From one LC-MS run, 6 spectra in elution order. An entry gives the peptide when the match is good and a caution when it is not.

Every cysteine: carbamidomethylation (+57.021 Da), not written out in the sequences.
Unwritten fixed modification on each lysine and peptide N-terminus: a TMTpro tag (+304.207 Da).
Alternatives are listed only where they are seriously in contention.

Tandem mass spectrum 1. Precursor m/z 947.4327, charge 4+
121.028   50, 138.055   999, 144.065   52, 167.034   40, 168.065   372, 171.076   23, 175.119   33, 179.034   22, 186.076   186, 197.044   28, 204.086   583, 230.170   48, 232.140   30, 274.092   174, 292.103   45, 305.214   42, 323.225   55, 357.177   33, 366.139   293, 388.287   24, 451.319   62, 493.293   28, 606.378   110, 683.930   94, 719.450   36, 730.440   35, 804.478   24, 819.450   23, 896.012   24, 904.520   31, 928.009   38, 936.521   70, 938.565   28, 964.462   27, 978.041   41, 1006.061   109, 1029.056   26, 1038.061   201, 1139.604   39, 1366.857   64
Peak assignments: 138.055 is oxonium HexNAc fragment, 144.065 is oxonium HexNAc fragment, 168.065 is oxonium HexNAc-2H2O, 186.076 is oxonium HexNAc-H2O, 204.086 is oxonium HexNAc, 274.092 is oxonium NeuAc-H2O, 292.103 is oxonium NeuAc, 305.214 is tag ion, 366.139 is oxonium HexHexNAc, 451.319 is y(1), 493.293 is b(2), 606.378 is b(3), 804.478 is b(5), 936.521 is Y0++, 1038.061 is Y1++, 1139.604 is Y2++
Plausible peptides:
  TSIPTINM(ox)EN(HexNAc4Hex5NeuAc1)K isolated at M+1 (good, 90%)
Molecular formula: C141[13C]14H259N21[15N]4O79S; Monoisotopic mass: 3784.7090 Da; Share of listed intensity explained: 77%; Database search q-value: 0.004; Protein match: Integrin alpha-3 (ITGA3, P26006); Position in protein: 960-970

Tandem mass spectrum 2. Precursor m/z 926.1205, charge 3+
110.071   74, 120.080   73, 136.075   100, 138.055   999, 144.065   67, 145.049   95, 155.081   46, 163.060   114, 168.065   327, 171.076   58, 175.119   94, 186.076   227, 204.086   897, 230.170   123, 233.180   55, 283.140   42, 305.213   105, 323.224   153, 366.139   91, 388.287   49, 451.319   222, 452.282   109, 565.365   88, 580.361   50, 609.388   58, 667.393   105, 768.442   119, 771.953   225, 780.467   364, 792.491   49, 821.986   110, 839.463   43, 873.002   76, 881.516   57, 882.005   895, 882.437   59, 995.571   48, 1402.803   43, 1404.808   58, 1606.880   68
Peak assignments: 120.080 is immonium F, 138.055 is oxonium HexNAc fragment, 144.065 is oxonium HexNAc fragment, 168.065 is oxonium HexNAc-2H2O, 186.076 is oxonium HexNAc-H2O, 204.086 is oxonium HexNAc, 305.213 is tag ion, 366.139 is oxonium HexHexNAc, 451.319 is y(1), 452.282 is b(1), 565.365 is b(2), 580.361 is y(2), 667.393 is y(3), 768.442 is y(4), 780.467 is Y0++, 792.491 is b(4), 882.005 is Y1++, 995.571 is y(6)
Plausible peptides:
  FLN(HexNAc2Hex5)LTSEK (good, 90%)
Molecular formula: C105[13C]14H196N14[15N]4O55; Monoisotopic mass: 2775.3445 Da; Mass error: -1.7 ppm; Share of listed intensity explained: 73%; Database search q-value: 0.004; Protein match: Ectonucleoside triphosphate diphosphohydrolase 1 (ENTPD1, P49961); Position in protein: 369-376

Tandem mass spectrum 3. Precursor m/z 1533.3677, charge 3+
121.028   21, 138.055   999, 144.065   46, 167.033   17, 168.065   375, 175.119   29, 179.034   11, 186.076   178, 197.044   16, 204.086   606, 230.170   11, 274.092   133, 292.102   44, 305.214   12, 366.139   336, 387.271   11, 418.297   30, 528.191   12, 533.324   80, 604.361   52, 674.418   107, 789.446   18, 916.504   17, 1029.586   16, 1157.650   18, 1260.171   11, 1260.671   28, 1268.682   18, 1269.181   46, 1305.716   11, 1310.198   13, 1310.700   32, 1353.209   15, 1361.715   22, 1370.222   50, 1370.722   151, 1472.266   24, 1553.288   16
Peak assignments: 138.055 is oxonium HexNAc fragment, 144.065 is oxonium HexNAc fragment, 168.065 is oxonium HexNAc-2H2O, 175.119 is y(1), 186.076 is oxonium HexNAc-H2O, 204.086 is oxonium HexNAc, 305.214 is tag ion, 366.139 is oxonium HexHexNAc, 387.271 is y(3), 418.297 is b(1), 528.191 is oxonium Hex2HexNAc, 533.324 is b(2), 604.361 is b(3), 674.418 is y(6), 789.446 is y(7), 916.504 is b(6), 1029.586 is b(7), 1157.650 is b(8), 1268.682 is Y0++, 1269.181 is Y0++ M+1, 1361.715 is y(12)-H2O, 1370.222 is Y1++, 1370.722 is Y1++ M+1
Plausible peptides:
  LDAPTNLQFVNETDSTVLVR with an N-glycan of about 2061 Da, composition not settled, taking the precursor as the M+1 isotope peak (good, 90%)

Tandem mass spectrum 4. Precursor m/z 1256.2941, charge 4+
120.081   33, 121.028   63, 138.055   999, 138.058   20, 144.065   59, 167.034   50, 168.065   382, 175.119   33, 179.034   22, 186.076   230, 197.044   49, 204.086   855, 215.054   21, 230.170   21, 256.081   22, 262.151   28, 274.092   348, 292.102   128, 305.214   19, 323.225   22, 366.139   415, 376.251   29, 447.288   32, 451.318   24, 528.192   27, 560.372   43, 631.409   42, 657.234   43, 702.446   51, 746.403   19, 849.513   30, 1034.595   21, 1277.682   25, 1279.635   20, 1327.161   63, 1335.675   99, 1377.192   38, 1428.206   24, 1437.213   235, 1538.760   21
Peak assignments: none made
Plausible peptides: not identified

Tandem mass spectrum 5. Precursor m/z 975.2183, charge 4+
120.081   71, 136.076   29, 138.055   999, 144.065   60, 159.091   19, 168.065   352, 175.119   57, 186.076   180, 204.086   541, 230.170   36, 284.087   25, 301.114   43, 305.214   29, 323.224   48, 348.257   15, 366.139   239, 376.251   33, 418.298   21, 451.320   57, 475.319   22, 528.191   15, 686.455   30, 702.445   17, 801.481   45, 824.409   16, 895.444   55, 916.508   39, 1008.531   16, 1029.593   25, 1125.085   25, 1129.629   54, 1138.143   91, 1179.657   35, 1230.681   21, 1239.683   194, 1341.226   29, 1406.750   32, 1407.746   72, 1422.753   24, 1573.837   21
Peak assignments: 138.055 is oxonium HexNAc fragment, 144.065 is oxonium HexNAc fragment, 168.065 is oxonium HexNAc-2H2O, 175.119 is y(1), 186.076 is oxonium HexNAc-H2O, 204.086 is oxonium HexNAc, 305.214 is tag ion, 348.257 is a(1), 366.139 is oxonium HexHexNAc, 376.251 is b(1), 475.319 is b(2), 528.191 is oxonium Hex2HexNAc, 686.455 is y(6), 702.445 is b(4), 801.481 is y(7), 916.508 is y(8), 1029.593 is y(9), 1138.143 is Y0++, 1239.683 is y(11)-NH3, 1341.226 is Y2++, 1573.837 is y(14)
Plausible peptides:
  AVN(HexNAc4Hex5)ITSENLIDDVVSLIR (good, 90%)
Molecular formula: C155[13C]7H274N28[15N]2O78; Monoisotopic mass: 3896.8572 Da; Mass error: -3.4 ppm; Share of listed intensity explained: 81%; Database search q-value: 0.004; Protein match: Complement component C9 (C9, P02748); Position in protein: 413-430

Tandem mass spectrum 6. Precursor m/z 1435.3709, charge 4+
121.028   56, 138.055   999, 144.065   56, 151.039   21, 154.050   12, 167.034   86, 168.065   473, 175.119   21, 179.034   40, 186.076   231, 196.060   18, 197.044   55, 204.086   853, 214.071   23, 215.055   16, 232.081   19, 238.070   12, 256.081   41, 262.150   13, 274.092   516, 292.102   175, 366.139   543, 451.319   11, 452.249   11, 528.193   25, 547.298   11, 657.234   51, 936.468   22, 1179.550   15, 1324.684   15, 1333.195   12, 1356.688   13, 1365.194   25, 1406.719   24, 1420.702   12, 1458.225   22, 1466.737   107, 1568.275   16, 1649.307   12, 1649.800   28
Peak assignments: 138.055 is oxonium HexNAc fragment, 144.065 is oxonium HexNAc fragment, 168.065 is oxonium HexNAc-2H2O, 175.119 is y(1), 186.076 is oxonium HexNAc-H2O, 204.086 is oxonium HexNAc, 262.150 is y(2), 274.092 is oxonium NeuAc-H2O, 292.102 is oxonium NeuAc, 366.139 is oxonium HexHexNAc, 452.249 is b(1), 528.193 is oxonium Hex2HexNAc, 547.298 is y(4), 657.234 is oxonium HexHexNAcNeuAc, 936.468 is y(7), 1179.550 is y(9), 1365.194 is Y0++, 1420.702 is y(11), 1466.737 is Y1++, 1568.275 is Y2++, 1649.307 is Y3++, 1649.800 is Y3++ M+1
Plausible peptides:
  M(ox)LNTSSLLEQLNEQFNWVSR plus an N-glycan near 3009 Da; its composition is open (good, 90%)

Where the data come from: Source organism: Homo sapiens. Proteolysis was carried out with trypsin. Tandem mass spectra were obtained on Orbitrap Exploris 480 by means of HCD fragmentation.